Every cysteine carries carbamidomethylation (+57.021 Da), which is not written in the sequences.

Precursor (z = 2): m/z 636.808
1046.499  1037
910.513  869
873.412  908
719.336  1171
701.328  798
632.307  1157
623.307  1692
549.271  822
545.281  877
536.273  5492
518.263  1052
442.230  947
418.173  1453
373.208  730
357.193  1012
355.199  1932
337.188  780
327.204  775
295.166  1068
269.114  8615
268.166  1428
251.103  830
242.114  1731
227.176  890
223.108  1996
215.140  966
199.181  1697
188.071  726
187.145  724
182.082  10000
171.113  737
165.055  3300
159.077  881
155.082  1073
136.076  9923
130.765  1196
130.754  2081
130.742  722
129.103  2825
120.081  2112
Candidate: SAYGGLTSPGLSY
Probability correct: 0.99
Modifications: none
Calculated mass: 1271.6034 Da
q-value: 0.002
Neutral mass: 1271.601 Da
Order not shown by the fragments: S1-A2, Y3-L6, P9-L11
Assignments:
* 136.076 = Y immonium
* 155.082 = internal PG
* 159.077 = b2+
* 171.113 = internal GL
* 182.082 = y1+
* 187.145 = internal LT-CO
* 215.140 = internal LT
* 242.114 = internal SPG
* 251.103 = y2-H2O+
* 268.166 = internal PGL
* 269.114 = y2+
* 355.199 = internal SPGL
* 418.173 = b5-H2O+
* 518.263 = y5-H2O+
* 536.273 = y5+
* 549.271 = b6+
* 623.307 = y6+
* 632.307 = b7-H2O+
* 719.336 = b8-H2O+
* 873.412 = b10-H2O+

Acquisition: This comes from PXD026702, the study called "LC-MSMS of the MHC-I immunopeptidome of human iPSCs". The analysed material came from Homo sapiens. Measurement was carried out with no protease digestion. Data acquired on Q Exactive HF.